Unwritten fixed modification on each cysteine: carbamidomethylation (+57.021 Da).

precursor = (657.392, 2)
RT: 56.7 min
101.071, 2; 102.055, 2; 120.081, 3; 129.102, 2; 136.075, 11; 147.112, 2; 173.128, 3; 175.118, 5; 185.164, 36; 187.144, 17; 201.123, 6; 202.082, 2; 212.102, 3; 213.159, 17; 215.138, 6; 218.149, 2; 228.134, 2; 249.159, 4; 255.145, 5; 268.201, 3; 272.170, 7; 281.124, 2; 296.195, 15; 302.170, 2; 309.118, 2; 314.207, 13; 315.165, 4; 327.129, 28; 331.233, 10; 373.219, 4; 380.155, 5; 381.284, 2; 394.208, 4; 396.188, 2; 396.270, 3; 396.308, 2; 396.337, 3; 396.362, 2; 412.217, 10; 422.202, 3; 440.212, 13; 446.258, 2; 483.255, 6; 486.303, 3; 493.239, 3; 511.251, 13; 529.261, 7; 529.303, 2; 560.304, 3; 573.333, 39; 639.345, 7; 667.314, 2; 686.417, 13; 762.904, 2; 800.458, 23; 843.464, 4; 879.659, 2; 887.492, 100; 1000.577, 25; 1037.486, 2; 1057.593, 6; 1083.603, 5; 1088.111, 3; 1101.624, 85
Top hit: LVTISNISLTPR
Confidence in the match: 99%
PTMs: none; Explained intensity: 70%; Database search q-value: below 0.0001; Protein match: ATP-diphosphohydrolase 1 (ATPDase1, Q7YTA4)
Marked peaks: y1 +R = 175.12 | y2 +P = 272.17 | y3 +T = 373.22 | y4 +L = 486.30 | y5 +S = 573.33 | y6 +I = 686.42 | y7 +N = 800.46 | y8 +S = 887.49 | y9 +I = 1000.58 | y10 +T = 1101.62 | b2 +LV = 213.16 | b3 +T = 314.21 | y2-17 = 255.15 | y10-18 = 1083.60 | b3-18 = 296.20 | a2 = 185.16 | int. VT-28 = 173.13 | int. TI-28 = 187.14 | int. VT = 201.12 | int. SN = 202.08 | int. TI = 215.14 | int. NI = 228.13 | int. TIS = 302.17 | int. ISN = 315.17

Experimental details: Taxon: Schistosoma mansoni. The sample: material: esophageal fragment of adult worm; time: adult, 45 days after mouse infection. Digestion: trypsin. Instrument | Q Exactive HF.